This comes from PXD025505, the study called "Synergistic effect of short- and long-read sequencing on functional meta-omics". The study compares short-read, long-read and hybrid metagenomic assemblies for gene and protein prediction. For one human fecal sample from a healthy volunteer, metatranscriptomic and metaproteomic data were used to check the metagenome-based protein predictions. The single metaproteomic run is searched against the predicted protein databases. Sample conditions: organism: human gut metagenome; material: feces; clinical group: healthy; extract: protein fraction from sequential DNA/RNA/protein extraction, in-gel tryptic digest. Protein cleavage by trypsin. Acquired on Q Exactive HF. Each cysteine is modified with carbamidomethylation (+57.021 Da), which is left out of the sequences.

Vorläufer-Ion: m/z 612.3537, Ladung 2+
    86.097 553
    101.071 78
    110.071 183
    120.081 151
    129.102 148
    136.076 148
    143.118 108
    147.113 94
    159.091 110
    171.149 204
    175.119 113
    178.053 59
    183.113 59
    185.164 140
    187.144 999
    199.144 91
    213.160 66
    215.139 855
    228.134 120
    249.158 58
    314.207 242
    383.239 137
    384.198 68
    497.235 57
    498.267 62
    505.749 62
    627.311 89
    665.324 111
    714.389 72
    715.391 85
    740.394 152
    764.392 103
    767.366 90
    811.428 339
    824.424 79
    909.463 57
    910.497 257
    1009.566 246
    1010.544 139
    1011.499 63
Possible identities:
- TIVVAIEDHVK, 0.99
Molecular formula: C55H94N14O17
Theoretical neutral mass: 1222.6921 Da
Precursor error: +0.6 ppm
Stretches of unproven order: T1-I2, H9-V10
Labelled peaks:
    86.097 553 [immonium L/I]
    101.071 78 [?]
    110.071 183 [immonium H]
    120.081 151 [?]
    129.102 148 [y(1)-18]
    136.076 148 [?]
    143.118 108 [?]
    147.113 94 [y(1)]
    159.091 110 [?]
    171.149 204 [int VV-28]
    175.119 113 [?]
    178.053 59 [?]
    183.113 59 [?]
    185.164 140 [int IV-28]
    187.144 999 [a(2)]
    199.144 91 [int VV]
    213.160 66 [int IV]
    215.139 855 [b(2)]
    228.134 120 [?]
    249.158 58 [?]
    314.207 242 [b(3)]
    383.239 137 [y(3)]
    384.198 68 [?]
    497.235 57 [?]
    498.267 62 [y(4)]
    505.749 62 [?]
    627.311 89 [y(5)]
    665.324 111 [?]
    714.389 72 [?]
    715.391 85 [?]
    740.394 152 [y(6)]
    764.392 103 [?]
    767.366 90 [?]
    811.428 339 [y(7)]
    824.424 79 [?]
    909.463 57 [?]
    910.497 257 [y(8)]
    1009.566 246 [y(9)]
    1010.544 139 [?]
    1011.499 63 [?]